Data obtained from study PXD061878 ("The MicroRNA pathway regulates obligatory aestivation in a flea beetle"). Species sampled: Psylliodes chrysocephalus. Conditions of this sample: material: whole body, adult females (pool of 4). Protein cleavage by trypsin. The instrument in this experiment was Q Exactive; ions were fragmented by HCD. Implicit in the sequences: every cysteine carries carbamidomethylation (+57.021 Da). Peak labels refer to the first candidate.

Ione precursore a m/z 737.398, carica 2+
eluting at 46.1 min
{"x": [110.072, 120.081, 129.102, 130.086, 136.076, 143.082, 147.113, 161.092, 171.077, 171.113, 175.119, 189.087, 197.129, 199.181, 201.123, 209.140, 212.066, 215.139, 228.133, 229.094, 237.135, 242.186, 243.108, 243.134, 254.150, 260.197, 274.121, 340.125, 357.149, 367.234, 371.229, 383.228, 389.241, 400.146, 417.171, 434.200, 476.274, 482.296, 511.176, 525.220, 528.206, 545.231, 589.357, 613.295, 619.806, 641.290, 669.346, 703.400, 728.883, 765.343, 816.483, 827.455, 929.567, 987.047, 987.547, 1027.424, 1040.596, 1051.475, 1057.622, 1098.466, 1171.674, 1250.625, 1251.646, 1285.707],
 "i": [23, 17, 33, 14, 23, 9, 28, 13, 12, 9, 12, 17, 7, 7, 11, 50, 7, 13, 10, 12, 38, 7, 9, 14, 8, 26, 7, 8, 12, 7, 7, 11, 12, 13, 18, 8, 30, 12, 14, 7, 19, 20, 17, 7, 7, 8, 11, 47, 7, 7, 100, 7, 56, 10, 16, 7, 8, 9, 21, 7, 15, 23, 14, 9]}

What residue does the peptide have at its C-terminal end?
K = lysine.

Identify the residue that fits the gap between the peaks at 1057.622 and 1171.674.
A residue mass of 114.043, that of asparagine (N), matches the observed gap of 114.052.

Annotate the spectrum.
129.10 y1-H2O, 130.09 y1-NH3, 147.11 y1, 161.09 a2, 171.08 b2-H2O, 189.09 b2, 201.12 LS internal, 215.14 EL-CO internal, 228.13 LN internal, 229.09 NN internal, 242.19 y2-H2O, 243.11 NQ internal, 243.13 EL internal, 260.20 y2, 371.23 y3-H2O, 389.24 y3, 400.15 b4-NH3, 417.17 b4, 476.27 y4, 528.21 b5-NH3, 545.23 b5, 589.36 y5, 641.29 b6-NH3, 703.40 y6, 728.88 prec-NH3(2+), 816.48 y7, 929.57 y8, 1040.60 y9-NH3, 1057.62 y9, 1171.67 y10, 1285.71 y11

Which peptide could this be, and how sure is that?
STNNQILNLSELK, very strong

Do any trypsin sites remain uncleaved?
No, none.

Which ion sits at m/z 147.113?
Peak at m/z 147.113, assigned y1: the last residue (K), charge 1+.

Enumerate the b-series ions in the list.
b2, b4 and b5.

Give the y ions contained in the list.
y1, y2, y3, y4, y5, y6, y7, y8, y9, y10 and y11.